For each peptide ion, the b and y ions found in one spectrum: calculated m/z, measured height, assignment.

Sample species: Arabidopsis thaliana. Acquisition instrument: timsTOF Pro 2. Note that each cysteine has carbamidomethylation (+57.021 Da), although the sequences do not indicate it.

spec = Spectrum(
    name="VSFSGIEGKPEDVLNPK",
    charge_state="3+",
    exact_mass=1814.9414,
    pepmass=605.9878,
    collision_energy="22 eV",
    peaks={334.176: (75.0, "b3"), 478.230: (89.0, "b5"), 613.325: (100.0, "y11^2+"), 669.867: (90.4, "y12^2+"), 698.378: (60.3, "y13^2+"), 720.356: (51.5, "b7"), 741.894: (92.6, "y14^2+"), 815.428: (82.4, "y15^2+"), 858.944: (77.9, "y16^2+"), 911.483: (8.8, "y8")}
)

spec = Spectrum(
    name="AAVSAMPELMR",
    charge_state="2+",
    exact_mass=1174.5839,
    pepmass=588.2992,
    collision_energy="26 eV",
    peaks={531.260: (45.9, "b6"), 628.312: (49.2, "b7"), 645.339: (42.6, "y5"), 776.379: (71.3, "y6"), 847.416: (100.0, "y7"), 934.448: (82.8, "y8")}
)

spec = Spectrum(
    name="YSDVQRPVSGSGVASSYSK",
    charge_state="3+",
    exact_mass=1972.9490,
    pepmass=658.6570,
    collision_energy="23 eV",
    peaks={375.182: (100.0, "b6^2+"), 465.198: (48.1, "b4"), 571.272: (41.2, "y5"), 588.786: (53.5, "b11^2+"), 613.307: (56.2, "y13^2+"), 617.297: (55.6, "b12^2+"), 642.309: (53.5, "y6"), 666.831: (64.7, "b13^2+"), 691.357: (63.1, "y14^2+"), 702.349: (5.3, "b14^2+"), 741.378: (43.3, "y7"), 755.386: (70.6, "y15^2+"), 798.399: (39.0, "y8"), 804.921: (51.9, "y16^2+"), 862.434: (78.6, "y17^2+"), 905.950: (59.9, "y18^2+"), 942.453: (31.5, "y10"), 945.479: (74.9, "b8"), 1029.485: (23.5, "y11"), 1089.532: (33.7, "b10")}
)

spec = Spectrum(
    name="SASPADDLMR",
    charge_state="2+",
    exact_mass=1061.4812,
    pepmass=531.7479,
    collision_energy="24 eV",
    peaks={419.243: (80.7, "y3"), 534.270: (63.7, "y4"), 649.297: (57.3, "y5"), 720.334: (56.4, "y6"), 817.387: (66.9, "y7"), 904.419: (100.0, "y8")}
)

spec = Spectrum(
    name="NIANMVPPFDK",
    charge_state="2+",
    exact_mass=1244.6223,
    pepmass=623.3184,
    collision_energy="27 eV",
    peaks={228.134: (60.8, "b2"), 299.171: (45.5, "b3"), 413.214: (51.9, "b4"), 506.261: (21.7, "y4"), 603.314: (100.0, "y5"), 702.382: (30.7, "y6"), 833.423: (40.2, "y7"), 947.466: (43.9, "y8"), 1018.503: (31.7, "y9")}
)

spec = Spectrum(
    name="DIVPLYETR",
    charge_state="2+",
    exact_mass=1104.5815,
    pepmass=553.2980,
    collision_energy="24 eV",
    peaks={229.118: (18.1, "b2"), 276.167: (43.2, "y2"), 328.187: (30.3, "b3"), 568.273: (6.5, "y4"), 681.357: (60.0, "y5"), 778.409: (100.0, "y6"), 877.478: (36.1, "y7")}
)

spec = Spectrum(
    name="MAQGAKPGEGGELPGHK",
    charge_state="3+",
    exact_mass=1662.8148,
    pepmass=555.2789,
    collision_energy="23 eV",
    peaks={331.143: (50.5, "b3"), 341.193: (67.0, "y3"), 388.165: (65.9, "b4"), 438.246: (68.1, "y4"), 603.317: (100.0, "y12^2+"), 667.347: (42.8, "y14^2+"), 731.376: (88.5, "y15^2+"), 766.894: (47.2, "y16^2+"), 870.414: (4.9, "b9"), 923.458: (25.3, "y9"), 980.480: (68.7, "y10"), 1077.532: (31.9, "y11"), 1113.499: (5.5, "b12"), 1226.583: (40.1, "b13")}
)

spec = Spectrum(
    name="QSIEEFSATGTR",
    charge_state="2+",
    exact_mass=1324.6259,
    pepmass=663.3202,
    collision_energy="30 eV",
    peaks={434.236: (100.0, "y4"), 505.273: (33.3, "y5"), 592.305: (76.9, "y6"), 739.373: (82.0, "y7"), 868.416: (59.0, "y8"), 997.458: (73.5, "y9"), 1110.543: (74.4, "y10"), 1197.575: (43.6, "y11")}
)